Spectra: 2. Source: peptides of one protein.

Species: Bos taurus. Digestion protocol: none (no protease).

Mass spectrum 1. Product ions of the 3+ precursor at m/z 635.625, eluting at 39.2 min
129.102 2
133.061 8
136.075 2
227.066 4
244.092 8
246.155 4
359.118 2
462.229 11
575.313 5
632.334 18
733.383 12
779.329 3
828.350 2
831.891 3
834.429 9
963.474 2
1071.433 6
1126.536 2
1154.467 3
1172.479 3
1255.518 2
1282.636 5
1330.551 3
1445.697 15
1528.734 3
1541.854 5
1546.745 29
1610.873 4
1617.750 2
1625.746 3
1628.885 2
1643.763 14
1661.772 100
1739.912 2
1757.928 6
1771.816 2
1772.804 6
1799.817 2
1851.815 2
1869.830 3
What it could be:
* DQDTYRYETTGLSEAR	99%
Explained peaks:
246.155: y2
462.229: y4
575.313: y5
632.334: y6
733.383: y7
834.429: y8
963.474: y9
1126.536: y10
1282.636: y11
1445.697: y12
1546.745: y13
1661.772: y14
244.092: b2
359.118: b3
779.329: b6
1071.433: b8
1172.479: b9
1330.551: b11
1528.734: y13-H2O
1643.763: y14-H2O
1771.816: y15-H2O
1772.804: y15-NH3
227.066: b2-NH3
1154.467: b9-H2O
1255.518: b10-H2O
136.075: immonium Y

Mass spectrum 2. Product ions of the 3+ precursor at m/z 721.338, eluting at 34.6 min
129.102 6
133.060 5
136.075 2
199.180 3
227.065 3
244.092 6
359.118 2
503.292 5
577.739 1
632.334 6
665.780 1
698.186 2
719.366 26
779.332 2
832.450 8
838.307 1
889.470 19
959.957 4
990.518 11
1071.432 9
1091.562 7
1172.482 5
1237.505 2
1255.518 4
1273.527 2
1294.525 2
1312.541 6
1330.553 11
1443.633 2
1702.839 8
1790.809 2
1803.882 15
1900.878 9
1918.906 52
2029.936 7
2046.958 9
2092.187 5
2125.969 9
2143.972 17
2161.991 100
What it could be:
* DQDTYRYETTGLSEAREK	99%
Explained peaks:
503.292: y4
632.334: y5
719.366: y6
832.450: y7
889.470: y8
990.518: y9
1091.562: y10
1702.839: y14
1803.882: y15
1918.906: y16
959.957: y16²⁺
2046.958: y17
244.092: b2
359.118: b3
779.332: b6
1071.432: b8
1172.482: b9
1273.527: b10
1330.553: b11
665.780: b11²⁺
1443.633: b12
129.102: y1-H2O
2029.936: y17-NH3
227.065: b2-NH3
577.739: b9-H2O²⁺
1255.518: b10-H2O
1312.541: b11-H2O
2161.991: parent
136.075: immonium Y

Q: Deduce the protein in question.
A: Syntaxin-binding protein 1 (STXBP2, F1MHC2).

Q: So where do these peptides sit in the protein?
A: DQDTYRYETTGLSEAR (260-275), DQDTYRYETTGLSEAREK (260-277).

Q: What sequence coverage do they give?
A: 18 out of 596 residues (3%).